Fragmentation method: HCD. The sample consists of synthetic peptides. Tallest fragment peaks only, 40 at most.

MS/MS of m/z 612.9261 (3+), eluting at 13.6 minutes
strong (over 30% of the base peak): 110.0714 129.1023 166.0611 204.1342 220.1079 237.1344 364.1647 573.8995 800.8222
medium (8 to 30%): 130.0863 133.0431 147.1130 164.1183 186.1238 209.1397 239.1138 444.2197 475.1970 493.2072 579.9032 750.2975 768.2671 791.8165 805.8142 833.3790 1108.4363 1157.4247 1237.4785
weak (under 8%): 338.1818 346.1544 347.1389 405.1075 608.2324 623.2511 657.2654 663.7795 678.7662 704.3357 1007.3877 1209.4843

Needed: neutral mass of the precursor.
1835.756 Da, i.e. (m/z − 1.00728) × 3.

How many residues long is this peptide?
Length: 15 residues.

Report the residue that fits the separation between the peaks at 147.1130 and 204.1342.
The distance between the peaks is 57.0212, which fits the residue mass of glycine (G), 57.0215.

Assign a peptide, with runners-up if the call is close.
* VHTGERPYEC(cam)DEC(cam)GK [0.99]

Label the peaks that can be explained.
237.13  b2
110.07  imm H
800.82  y13^2
204.13  y2
364.16  y3
129.10  y1-H2O
209.14  a2
750.30  y12^2
147.11  y1
493.21  y4
133.04  imm C(cam)
579.90  y14^3
130.09  y1-NH3
239.11  internal HT
186.12  y2-H2O
444.22  internal TGER
475.20  y4-H2O
1157.42  y9
791.82  y13-H2O^2
768.27  y6
338.18  b3
405.11  internal EC(cam)D
663.78  b11-H2O^2
608.23  y5
657.27  y10^2
347.14  y3-NH3
346.15  y3-H2O